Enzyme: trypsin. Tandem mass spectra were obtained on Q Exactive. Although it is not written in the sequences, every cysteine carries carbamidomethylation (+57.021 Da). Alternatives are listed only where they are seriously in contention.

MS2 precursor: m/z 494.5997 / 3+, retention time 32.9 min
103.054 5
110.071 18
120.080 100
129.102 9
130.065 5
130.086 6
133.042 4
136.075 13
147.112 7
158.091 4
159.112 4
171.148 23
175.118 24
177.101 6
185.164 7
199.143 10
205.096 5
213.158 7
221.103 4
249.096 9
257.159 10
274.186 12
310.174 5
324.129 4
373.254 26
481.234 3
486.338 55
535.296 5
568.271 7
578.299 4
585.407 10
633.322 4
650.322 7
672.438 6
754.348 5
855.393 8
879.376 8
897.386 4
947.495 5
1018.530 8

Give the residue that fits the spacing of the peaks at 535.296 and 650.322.
Between the peaks lies a gap of 115.026, matching aspartate (D), for which the residue mass is 115.027.

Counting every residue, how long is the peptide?
Number of residues: 13.

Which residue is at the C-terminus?
The residue is arginine (R).

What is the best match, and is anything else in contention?
VVQHADCSVLVVR 0.99

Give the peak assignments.
110.071 -> immonium H, 133.042 -> immonium C(cam), 158.091 -> y1-NH3, 171.148 -> a2, 175.118 -> y1, 185.164 -> internal VL-CO, 199.143 -> b2, 213.158 -> internal VL, 257.159 -> y2-NH3, 274.186 -> y2, 310.174 -> b3-NH3, 324.129 -> internal HAD, 373.254 -> y3, 486.338 -> y4, 535.296 -> b5, 578.299 -> y10(2+), 585.407 -> y5, 633.322 -> y11-H2O(2+), 650.322 -> b6, 672.438 -> y6, 879.376 -> b8-H2O, 897.386 -> b8, 947.495 -> y8, 1018.530 -> y9

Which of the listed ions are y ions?
y1, y2, y3, y4, y5, y6, y8, y9 and y10.

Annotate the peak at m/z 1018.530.
That peak, m/z 1018.530, is y9: the last 9 residues (ADCSVLVVR), charge 1+.